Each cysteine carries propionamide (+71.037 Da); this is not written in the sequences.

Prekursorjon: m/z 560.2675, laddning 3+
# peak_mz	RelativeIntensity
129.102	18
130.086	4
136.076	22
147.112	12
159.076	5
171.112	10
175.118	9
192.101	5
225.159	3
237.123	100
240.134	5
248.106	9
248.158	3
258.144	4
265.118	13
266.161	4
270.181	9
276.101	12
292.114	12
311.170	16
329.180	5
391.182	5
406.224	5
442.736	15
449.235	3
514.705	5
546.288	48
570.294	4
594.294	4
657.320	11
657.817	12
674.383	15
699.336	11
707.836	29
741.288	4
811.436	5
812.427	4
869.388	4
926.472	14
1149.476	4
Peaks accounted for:
y1 +K	147.112
y2 +T	248.158
y4 +SN	449.235
y5 +P	546.288
y6 +K	674.383
y7 +H	811.436
y7^2	406.224
y8 +D	926.472
y10^2 +NV	570.294
y11^2 +C	657.320
y12^2 +T	707.836
b2 +TY	265.118
y1-H2O	129.102
y1-NH3	130.086
y6-NH3^2	329.180
y12-NH3^2	699.336
a2	237.123
internal TC-CO	248.106
internal HK	266.161
internal TC	276.101
immonium Y	136.076
y11^2 M+1	657.817
Top hit: TYTCNVDHKPSNTK [very high, 99%]
Elemental formula: C70H111N21O25S; Share of listed intensity explained: 75%; Measured neutral mass: 1677.781 Da; Order not shown by the fragments: T1-Y2, N5-V6, S11-N12

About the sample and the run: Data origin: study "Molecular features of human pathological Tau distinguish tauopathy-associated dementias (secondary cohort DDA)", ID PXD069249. The analysed material came from Homo sapiens. The sample: material: brain tissue, Brodmann area 39; extract: sarkosyl-insoluble fraction; clinical group: corticobasal degeneration. The sample was digested using trypsin. Fragment spectra were generated by HCD and measured on Q Exactive HF.